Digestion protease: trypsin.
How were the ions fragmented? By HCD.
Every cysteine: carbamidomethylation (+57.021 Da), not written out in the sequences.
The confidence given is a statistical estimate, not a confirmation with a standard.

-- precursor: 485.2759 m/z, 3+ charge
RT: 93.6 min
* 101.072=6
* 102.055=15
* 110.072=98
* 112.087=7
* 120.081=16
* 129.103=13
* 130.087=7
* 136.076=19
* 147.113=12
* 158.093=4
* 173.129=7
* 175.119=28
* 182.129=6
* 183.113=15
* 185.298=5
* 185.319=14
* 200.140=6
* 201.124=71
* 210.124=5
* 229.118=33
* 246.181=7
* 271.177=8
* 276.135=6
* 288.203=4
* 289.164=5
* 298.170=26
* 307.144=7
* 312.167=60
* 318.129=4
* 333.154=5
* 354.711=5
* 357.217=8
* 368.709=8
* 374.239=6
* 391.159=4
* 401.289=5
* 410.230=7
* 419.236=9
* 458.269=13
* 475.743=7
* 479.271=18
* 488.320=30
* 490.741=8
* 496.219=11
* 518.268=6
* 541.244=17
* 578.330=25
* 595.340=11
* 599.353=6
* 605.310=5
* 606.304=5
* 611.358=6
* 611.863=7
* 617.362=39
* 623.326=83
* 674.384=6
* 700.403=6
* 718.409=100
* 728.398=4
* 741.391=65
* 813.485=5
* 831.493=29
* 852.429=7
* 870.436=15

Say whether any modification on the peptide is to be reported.
Modifications to report: none.

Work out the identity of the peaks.
102.055 immonium E
110.072 immonium H
112.087 immonium R-NH3
158.093 y1-NH3
173.129 LS-CO internal
175.119 y1
183.113 LS-H2O internal
201.124 LS internal
271.177 y2-NH3
288.203 y2
312.167 b5++
318.129 TES internal
368.709 b6++
401.289 y3
410.230 b7-H2O++
419.236 b7++
479.271 parent-H2O+++
488.320 y4
518.268 b9-H2O++
599.353 y5-H2O
605.310 b5-H2O
606.304 b5-NH3
617.362 y5
623.326 b5
700.403 y6-H2O
718.409 y6
813.485 y7-H2O
831.493 y7

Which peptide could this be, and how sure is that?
{"RLSEHLTESILR": "99%"}
Likely interfering peptide: VEYGFQVK (2+), giving y1 147.113, b2 229.118, y2 246.181, y3 374.239, y5 578.330, y6 741.391, y7 870.436